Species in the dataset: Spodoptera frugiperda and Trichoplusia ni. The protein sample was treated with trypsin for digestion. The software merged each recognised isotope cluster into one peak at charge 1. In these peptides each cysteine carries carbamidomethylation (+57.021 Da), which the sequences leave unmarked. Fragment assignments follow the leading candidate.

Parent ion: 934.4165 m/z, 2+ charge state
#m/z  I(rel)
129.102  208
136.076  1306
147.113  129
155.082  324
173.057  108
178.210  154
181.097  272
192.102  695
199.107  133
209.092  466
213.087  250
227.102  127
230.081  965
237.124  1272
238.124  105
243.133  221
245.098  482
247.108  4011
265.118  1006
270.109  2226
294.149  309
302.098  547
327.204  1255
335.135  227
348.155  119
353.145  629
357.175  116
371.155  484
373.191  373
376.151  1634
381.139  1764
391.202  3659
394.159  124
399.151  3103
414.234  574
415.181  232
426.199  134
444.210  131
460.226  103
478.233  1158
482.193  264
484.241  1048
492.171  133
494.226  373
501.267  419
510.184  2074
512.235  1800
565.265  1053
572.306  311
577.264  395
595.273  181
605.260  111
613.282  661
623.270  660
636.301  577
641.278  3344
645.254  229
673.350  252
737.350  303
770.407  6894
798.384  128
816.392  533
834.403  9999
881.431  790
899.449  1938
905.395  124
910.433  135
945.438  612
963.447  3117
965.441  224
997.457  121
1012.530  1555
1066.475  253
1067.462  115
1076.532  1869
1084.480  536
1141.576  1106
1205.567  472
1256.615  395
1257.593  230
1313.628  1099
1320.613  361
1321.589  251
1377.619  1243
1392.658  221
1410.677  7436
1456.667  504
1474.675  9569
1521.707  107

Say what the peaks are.
y1 = 147.113; y2 = 294.149; y3 = 391.202; y4 = 478.233; y5 = 565.265; y6 = 636.301; y7 = 737.350; y8 = 834.403; y9 = 963.447; y10 = 1076.532; y11 = 1205.567; y13 = 1377.619; y14 = 1474.675; b2 = 265.118; b3 = 394.159; b8 = 905.395; y1-H2O = 129.102; y3-CH4SO = 327.204; y3-H2O = 373.191; y4-CH4SO = 414.234; y4-H2O = 460.226; y5-CH4SO = 501.267; y6-CH4SO = 572.306; y7-CH4SO = 673.350; y8-CH4SO = 770.407; y8-H2O = 816.392; y9-CH4SO = 899.449; y9-H2O = 945.438; y10-CH4SO = 1012.530; y11-CH4SO = 1141.576; y13-CH4SO = 1313.628; y14-CH4SO = 1410.677; y14-H2O = 1456.667; b2-H2O = 247.108; b3-H2O = 376.151; b6-H2O = 645.254; a2 = 237.124; PG internal = 155.082; GD internal = 173.057; PT-H2O internal = 181.097; PT internal = 199.107; EP-H2O internal = 209.092; EP internal = 227.102; EL internal = 243.133; PGD internal = 270.109; GDE internal = 302.098; PTAS internal = 357.175; EPGD internal = 399.151; GDEL internal = 415.181; PTASS internal = 444.210; PGDEL internal = 512.235; PGDELE internal = 641.278; imm. Y = 136.076

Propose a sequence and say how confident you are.
YTEPGDELEPTASSPM(ox)K
Reliability: confident, 99%

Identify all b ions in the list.
b2, b3 and b8.

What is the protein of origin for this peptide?
Dynein light intermediate chain (LOC118273159, A0A9R0EN08, Spodoptera frugiperda), residues 173 to 189; number of other genes with the same peptide: 2.

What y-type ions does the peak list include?
y1, y2, y3, y4, y5, y6, y7, y8, y9, y10, y11, y13 and y14.

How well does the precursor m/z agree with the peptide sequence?
That is an error of -0.5 ppm, since the calculated m/z is 934.4169.